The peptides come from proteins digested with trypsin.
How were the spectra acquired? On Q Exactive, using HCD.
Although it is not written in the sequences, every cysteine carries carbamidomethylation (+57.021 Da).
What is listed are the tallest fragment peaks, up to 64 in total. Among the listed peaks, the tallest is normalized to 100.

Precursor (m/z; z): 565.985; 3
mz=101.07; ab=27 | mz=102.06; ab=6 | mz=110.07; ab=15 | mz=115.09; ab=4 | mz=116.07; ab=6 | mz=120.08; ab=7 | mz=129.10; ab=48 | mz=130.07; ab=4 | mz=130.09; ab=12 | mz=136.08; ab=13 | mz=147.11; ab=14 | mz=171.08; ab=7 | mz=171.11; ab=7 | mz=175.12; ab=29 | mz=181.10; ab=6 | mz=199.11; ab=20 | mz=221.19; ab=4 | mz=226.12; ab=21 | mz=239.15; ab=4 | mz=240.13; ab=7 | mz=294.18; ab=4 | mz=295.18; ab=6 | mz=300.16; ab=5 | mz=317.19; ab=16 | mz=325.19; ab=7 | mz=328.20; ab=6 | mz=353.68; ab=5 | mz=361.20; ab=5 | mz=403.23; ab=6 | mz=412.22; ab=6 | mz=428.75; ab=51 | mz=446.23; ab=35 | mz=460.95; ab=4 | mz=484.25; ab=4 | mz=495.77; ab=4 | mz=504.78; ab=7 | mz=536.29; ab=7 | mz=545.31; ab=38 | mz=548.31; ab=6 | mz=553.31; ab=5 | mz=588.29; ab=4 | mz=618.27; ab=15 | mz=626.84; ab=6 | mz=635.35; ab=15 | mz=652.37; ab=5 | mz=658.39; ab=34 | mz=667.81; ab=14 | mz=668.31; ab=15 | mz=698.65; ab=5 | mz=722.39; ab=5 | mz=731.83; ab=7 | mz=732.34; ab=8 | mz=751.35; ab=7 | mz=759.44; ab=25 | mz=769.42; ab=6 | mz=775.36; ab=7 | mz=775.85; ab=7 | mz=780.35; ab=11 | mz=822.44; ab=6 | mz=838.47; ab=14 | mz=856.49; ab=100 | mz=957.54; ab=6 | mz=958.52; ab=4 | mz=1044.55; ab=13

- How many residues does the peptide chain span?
  16 amino acid residues.

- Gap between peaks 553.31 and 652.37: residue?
  The interval measures 99.06 and matches valine (V), residue mass 99.07.

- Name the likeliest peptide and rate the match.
  * QKAPQVSTPTLVEAAR	0.99

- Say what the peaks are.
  {"101.07": "a1", "102.06": "Imm-E", "120.08": "b2-H2O 2+", "171.11": "int(TP-CO)", "175.12": "y1", "181.10": "int(TP-H2O)", "199.11": "int(TP)", "226.12": "int(PQ)", "239.15": "b2-H2O", "240.13": "b2-NH3", "300.16": "y3-NH3", "317.19": "y3", "325.19": "int(PQV)", "328.20": "b3", "361.20": "b7-H2O 2+", "412.22": "b8-NH3 2+", "428.75": "y8 2+", "446.23": "y4", "536.29": "b5-NH3", "545.31": "y5", "553.31": "b5", "635.35": "b6-NH3", "652.37": "b6", "658.39": "y6", "722.39": "b7-NH3", "759.44": "y7", "822.44": "b8-H2O", "838.47": "y8-H2O", "856.49": "y8", "957.54": "y9", "1044.55": "y10"}

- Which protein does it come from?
  Albumin (Alb, P07724), residues 437 to 452.

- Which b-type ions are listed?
  b3, b5 and b6.